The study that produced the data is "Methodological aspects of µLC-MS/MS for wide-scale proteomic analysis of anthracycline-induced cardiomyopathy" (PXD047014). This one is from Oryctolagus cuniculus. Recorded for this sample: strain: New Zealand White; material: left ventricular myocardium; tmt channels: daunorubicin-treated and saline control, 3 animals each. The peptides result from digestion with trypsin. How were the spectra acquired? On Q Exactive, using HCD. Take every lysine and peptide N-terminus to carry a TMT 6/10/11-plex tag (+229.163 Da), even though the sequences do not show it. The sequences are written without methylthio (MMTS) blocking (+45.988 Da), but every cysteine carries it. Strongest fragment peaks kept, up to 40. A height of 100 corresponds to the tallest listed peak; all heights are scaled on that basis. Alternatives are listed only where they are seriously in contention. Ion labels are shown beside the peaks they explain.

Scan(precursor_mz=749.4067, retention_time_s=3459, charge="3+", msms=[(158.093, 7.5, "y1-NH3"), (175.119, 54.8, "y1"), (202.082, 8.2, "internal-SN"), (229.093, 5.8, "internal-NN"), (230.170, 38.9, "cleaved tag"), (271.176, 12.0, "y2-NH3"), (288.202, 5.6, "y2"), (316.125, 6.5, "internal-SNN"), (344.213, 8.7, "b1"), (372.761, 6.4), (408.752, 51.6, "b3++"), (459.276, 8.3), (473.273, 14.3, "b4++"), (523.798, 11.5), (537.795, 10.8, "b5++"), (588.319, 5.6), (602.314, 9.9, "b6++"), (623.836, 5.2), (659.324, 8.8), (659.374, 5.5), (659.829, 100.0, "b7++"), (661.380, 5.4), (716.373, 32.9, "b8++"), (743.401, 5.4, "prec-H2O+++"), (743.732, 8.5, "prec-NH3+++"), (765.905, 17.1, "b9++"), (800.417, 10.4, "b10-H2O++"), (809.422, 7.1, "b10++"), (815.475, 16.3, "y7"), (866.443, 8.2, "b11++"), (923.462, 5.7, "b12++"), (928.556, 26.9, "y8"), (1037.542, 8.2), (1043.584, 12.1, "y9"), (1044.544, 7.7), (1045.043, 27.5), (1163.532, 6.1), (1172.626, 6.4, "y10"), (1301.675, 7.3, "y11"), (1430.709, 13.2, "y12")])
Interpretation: NKDEEEDLVSNNILR
Reliability: 99%
Alternatives: none
Mods: only the fixed ones; Formula: C89[13C]8H162N24[15N]2O34; Theoretical neutral mass: 2245.1956 Da; Intensity explained: 83%; Backbone bonds with an ion: 13 of 14; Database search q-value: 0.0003; Order not shown by the fragments: K2-D3